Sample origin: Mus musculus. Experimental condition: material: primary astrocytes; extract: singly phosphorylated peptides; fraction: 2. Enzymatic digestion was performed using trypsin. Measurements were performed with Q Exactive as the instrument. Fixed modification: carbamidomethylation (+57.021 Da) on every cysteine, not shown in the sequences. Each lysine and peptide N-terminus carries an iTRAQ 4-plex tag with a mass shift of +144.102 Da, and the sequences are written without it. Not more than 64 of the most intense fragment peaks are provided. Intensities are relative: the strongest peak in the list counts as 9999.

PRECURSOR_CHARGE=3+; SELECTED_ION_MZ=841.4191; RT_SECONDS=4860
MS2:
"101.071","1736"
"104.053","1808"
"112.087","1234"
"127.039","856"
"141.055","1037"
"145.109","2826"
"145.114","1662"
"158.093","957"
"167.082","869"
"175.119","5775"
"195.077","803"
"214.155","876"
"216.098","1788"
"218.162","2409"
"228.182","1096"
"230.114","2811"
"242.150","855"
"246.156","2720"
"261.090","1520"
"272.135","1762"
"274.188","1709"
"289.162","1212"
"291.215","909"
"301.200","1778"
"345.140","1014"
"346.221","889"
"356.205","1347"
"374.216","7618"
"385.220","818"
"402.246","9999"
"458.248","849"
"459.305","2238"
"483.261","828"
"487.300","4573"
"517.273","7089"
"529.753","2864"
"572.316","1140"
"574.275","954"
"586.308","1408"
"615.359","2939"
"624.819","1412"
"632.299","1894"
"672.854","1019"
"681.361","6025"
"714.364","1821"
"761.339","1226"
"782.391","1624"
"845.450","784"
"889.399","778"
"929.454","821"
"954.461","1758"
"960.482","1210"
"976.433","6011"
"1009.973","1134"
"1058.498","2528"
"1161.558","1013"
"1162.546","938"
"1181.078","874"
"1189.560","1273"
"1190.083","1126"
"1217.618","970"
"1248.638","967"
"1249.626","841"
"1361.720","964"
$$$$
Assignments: 101.07 (imm. Q); 112.09 (imm. R-NH3); 145.11 (intact tag); 158.09 (y1-NH3); 175.12 (y1); 214.16 (internal QI-CO); 216.10 (internal QS); 218.16 (a1); 242.15 (internal QI); 246.16 (b1); 272.14 (y2-NH3); 289.16 (y2); 345.14 (internal SQE); 346.22 (a2); 356.21 (b2-H2O); 374.22 (b2); 385.22 (y3-NH3); 402.25 (y3); 459.31 (a3); 487.30 (b3); 517.27 (y4); 615.36 (b4); 624.82 (y9²⁺); 632.30 (y5); 672.85 (y10-NH3²⁺); 681.36 (y10²⁺); 761.34 (y6); 782.39 (y12²⁺); 889.40 (y7); 954.46 (y15²⁺); 976.43 (y8); 1009.97 (y16-NH3²⁺); 1161.56 (b9); 1248.64 (y9); 1361.72 (y10)
Best hit: TQIQSQESDLKSQEDDLNR [90%]
Modified residues: only the fixed ones
Theoretical neutral mass: 2521.2500 Da
Precursor mass error: -5.7 ppm
Cleavages seen: 15 of 18
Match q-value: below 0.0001
Taxon: Mus musculus
Measured neutral mass: 2521.235 Da
Order taken from the database: S5-E7, S8-D9